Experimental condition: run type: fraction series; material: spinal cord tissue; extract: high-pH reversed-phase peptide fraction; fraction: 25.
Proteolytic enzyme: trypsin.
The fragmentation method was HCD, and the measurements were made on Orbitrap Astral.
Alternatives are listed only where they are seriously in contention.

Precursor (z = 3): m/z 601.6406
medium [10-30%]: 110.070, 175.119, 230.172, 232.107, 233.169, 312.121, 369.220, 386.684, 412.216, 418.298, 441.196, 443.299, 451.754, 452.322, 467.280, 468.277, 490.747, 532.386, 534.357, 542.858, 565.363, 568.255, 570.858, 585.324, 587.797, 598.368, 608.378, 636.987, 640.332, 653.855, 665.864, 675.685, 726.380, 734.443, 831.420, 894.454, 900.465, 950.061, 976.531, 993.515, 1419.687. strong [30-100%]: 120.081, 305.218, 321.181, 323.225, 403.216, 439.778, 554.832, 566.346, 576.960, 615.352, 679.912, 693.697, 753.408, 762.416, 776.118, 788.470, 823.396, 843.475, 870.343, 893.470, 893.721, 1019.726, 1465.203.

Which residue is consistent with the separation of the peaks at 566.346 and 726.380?
The spacing comes out at 160.034. That corresponds to cysteine (C) with carbamidomethylation, residue mass 160.031.

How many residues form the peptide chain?
It has 9 residues.

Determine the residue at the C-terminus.
Residue: lysine (K).

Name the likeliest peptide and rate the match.
[TMTpro]-YFFMSPC[Carbamidomethyl]DK[TMTpro]
Conf.: 0.99

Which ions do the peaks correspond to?
566.346 → y2
726.380 → y3
412.216 → y4(2+)
468.277 → b1
615.352 → b2
762.416 → b3
893.470 → b4
403.216 → y4-18(2+)
120.081 → immonium F

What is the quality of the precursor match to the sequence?
Against the calculated m/z of 601.6416, the error is -1.6 ppm.

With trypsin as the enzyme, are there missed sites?
No missed cleavages.

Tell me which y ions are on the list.
y2, y3 and y4.